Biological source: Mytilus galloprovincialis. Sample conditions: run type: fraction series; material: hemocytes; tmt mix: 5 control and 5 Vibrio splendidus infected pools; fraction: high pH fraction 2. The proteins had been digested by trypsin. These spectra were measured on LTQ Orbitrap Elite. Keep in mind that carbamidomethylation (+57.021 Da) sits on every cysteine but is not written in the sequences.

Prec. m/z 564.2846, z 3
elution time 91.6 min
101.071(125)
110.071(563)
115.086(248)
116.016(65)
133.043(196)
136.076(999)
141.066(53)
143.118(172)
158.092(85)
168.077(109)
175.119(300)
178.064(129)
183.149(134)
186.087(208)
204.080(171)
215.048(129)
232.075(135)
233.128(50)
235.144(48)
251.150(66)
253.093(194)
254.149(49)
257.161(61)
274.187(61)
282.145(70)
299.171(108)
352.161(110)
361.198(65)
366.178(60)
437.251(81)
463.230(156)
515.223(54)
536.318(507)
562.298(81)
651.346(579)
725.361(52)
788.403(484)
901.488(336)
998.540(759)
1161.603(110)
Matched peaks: {"175.119": "y1", "274.187": "y2", "437.251": "y3", "536.318": "y4", "651.346": "y5", "788.403": "y6", "901.488": "y7", "998.540": "y8", "1161.603": "y9", "232.075": "b2", "158.092": "y1-17", "257.161": "y2-17", "204.080": "a2", "186.087": "int QG", "251.150": "int LH", "253.093": "int HD", "299.171": "int QGI", "352.161": "int HDV", "366.178": "int LHD", "463.230": "int PLHD", "515.223": "int HDVY", "562.298": "int PLHDV", "725.361": "int PLHDVY", "101.071": "imm. Q", "110.071": "imm. H", "133.043": "imm. C(cam)", "136.076": "imm. Y"}
Proposed sequence: ACQGIYPLHDVYVR
Reliability: 99%
Also possible: none
Modified residues: only the fixed ones; Formula: C76H115N21O21S; Monoisotopic mass: 1689.8297 Da; Error: +1.3 ppm; Share of listed intensity explained: 83%; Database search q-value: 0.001; Neutral mass: 1689.832 Da; Order taken from the database: A1-C2, Q3-I5